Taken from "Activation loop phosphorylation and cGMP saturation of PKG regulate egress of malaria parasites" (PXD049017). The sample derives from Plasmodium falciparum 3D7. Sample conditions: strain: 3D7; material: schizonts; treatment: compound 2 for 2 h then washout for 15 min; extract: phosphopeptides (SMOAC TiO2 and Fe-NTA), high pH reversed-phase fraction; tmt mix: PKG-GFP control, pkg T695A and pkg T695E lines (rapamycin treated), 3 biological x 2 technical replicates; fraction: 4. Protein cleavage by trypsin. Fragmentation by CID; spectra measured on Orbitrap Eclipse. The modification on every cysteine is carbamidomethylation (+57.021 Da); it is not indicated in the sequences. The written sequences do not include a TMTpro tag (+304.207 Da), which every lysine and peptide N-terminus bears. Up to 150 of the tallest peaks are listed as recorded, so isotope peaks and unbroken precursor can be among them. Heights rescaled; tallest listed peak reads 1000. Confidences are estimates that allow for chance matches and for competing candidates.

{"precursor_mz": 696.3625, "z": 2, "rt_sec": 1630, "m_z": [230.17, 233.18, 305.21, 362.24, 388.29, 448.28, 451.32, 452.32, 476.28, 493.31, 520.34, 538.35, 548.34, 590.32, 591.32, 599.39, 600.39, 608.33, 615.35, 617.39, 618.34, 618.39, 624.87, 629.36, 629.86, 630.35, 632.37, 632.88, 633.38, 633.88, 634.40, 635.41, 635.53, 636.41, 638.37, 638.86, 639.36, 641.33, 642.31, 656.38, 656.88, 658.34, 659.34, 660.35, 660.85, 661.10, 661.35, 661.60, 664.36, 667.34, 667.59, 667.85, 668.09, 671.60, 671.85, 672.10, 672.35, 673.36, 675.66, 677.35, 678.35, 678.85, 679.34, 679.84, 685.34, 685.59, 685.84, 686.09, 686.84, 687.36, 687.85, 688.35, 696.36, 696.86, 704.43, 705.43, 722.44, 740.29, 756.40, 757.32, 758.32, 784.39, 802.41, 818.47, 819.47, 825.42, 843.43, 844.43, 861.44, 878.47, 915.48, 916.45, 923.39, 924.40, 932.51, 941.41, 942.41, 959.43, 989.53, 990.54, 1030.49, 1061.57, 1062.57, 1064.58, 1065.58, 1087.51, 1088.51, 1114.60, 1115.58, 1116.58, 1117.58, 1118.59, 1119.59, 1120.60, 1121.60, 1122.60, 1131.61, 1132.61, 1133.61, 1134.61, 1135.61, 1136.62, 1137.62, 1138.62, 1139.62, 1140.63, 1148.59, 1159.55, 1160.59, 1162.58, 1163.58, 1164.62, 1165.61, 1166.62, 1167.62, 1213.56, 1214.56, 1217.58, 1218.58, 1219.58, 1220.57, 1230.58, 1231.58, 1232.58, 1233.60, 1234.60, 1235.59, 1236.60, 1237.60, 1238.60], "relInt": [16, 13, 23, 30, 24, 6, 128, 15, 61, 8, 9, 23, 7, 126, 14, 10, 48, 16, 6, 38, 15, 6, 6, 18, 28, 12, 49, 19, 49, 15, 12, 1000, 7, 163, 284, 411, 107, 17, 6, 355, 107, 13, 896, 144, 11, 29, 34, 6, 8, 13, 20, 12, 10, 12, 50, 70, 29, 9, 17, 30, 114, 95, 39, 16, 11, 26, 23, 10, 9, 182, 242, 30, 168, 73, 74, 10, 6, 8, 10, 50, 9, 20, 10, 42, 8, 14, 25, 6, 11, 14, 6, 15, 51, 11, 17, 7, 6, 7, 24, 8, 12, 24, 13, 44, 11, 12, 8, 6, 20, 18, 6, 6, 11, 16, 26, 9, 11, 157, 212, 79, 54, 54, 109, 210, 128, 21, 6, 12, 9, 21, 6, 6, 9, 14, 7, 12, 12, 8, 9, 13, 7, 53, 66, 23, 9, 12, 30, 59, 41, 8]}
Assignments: 451.32 y1+ +K, 538.35 y2+ +S, 635.41 y3+ +P, 802.41 y4+ +S(ph), 916.45 y5+ +N, 1030.49 y6+ +N, 362.24 b1+ +G, 476.28 b2+ +N, 590.32 b3+ +N, 757.32 b4+ +S(ph), 941.41 b6+ +PS, 520.34 y2-H2O+, 617.39 y3-H2O+, 704.43 y4-H3PO4+, 784.39 y4-H2O+, 818.47 y5-H3PO4+, 932.51 y6-H3PO4+, 659.34 b4-H3PO4+, 740.29 b4-NH3+, 756.40 b5-H3PO4+, 843.43 b6-H3PO4+, 923.39 b6-H2O+, 448.28 a2+, 687.36 parent-H2O++, 687.85 parent-NH3++, 696.36 parent++, 305.21 intact tag, 452.32 y1+ M+1, 591.32 b3+ M+1, 618.39 y3-H2O+ M+1, 636.41 y3+ M+1, 660.35 b4-H3PO4+ M+1, 661.35 b4-H3PO4+ M+2, 688.35 parent-NH3++ M+1, 696.86 parent++ M+1, 705.43 y4-H3PO4+ M+1, 758.32 b4+ M+1, 819.47 y5-H3PO4+ M+1, 844.43 b6-H3PO4+ M+1, 924.40 b6-H2O+ M+1, 942.41 b6+ M+1
Suggested sequence: GNNS(ph)PSK
Reliability: 0.99
Also possible: -
Mods: phosphorylation on S4
Monoisotopic mass: 1390.7103 Da
Error: +0.1 ppm
Intensity explained: 48%
Bonds covered: 6 of 6
Source protein: GYF domain-containing protein (PF3D7_0604500, C6KSP3)
Species: Plasmodium falciparum
Measured neutral mass: 1390.710 Da
Cleavage: one end was not made by the enzyme
Residues whose order the peaks leave open: none